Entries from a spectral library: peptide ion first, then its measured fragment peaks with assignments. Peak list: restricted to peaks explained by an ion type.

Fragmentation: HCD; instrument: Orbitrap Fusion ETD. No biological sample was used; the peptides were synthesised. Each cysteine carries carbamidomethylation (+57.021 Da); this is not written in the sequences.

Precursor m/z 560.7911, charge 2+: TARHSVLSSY
110.071  14 immonium H | 136.075  31 immonium Y | 175.071  23 internal-SS | 182.081  71 y1 | 201.122  10 internal-LS
251.103  14 y2-H2O | 269.113  88 y2 | 277.145  15 b5++ | 317.673  25 b6-H2O++ | 326.679  67 b6++
329.192  13 b3 | 338.134  8 y3-H2O | 356.145  23 y3 | 383.221  92 b7++ | 417.732  70 b8-H2O++
426.737  57 b8++ | 452.242  48 internal-ARHS | 461.249  42 b9-H2O++ | 466.252  14 b4 | 470.254  32 b9++
551.785  22 precursor-H2O++ | 553.284  18 b5 | 624.357  20 a6 | 652.351  96 b6 | 737.442  20 a7
765.435  100 b7 | 824.469  9 a8 | 834.458  33 b8-H2O | 835.450  9 b8-H2O isotope | 852.467  36 b8
921.490  17 b9-H2O | 939.497  13 b9
Estimated probability: 99%

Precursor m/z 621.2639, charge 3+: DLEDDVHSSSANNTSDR
110.071  9 immonium H | 175.118  6 y1 | 201.123  100 a2 | 225.097  2 internal-HS | 229.118  17 b2
358.159  2 b3 | 377.177  5 y3 | 478.228  7 y4 | 579.252  4 y11-H2O++ | 579.743  2 y11-NH3++
588.252  21 y11++ | 592.262  8 y5 | 637.790  10 y12++ | 695.303  7 y13++ | 706.313  7 y6
743.813  5 y14-H2O++ | 752.818  21 y14++ | 777.347  6 y7 | 808.332  27 y15-H2O++ | 817.338  55 y15++
864.388  8 y8 | 951.409  10 y9 | 1021.422  2 y10-NH3 | 1038.443  24 y10 | 1175.503  6 y11
Estimated probability: 99%

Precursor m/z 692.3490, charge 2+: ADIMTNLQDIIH
104.052  9 immonium M | 110.071  30 immonium H | 156.077  40 y1 | 187.071  15 b2 | 201.123  15 internal-DI-CO
217.135  15 internal-IM-CO | 229.117  10 internal-DI | 233.094  11 internal-MT | 244.092  8 internal-QD | 245.131  13 internal-IM
269.160  24 y2 | 272.160  9 a3 | 300.155  81 b3 | 357.175  13 internal-LQD | 382.243  11 y3
470.260  8 internal-LQDI | 497.273  23 y4 | 533.768  8 y9-H2O++ | 590.311  11 y10-H2O++ | 607.318  9 y5-H2O
608.302  15 y5-NH3 | 625.328  33 y5 | 738.416  33 y6 | 852.455  50 y7 | 936.482  8 y8-NH3
953.501  100 y8 | 1066.534  11 y9-H2O | 1067.519  10 y9-NH3 | 1084.545  58 y9
Estimated probability: 99%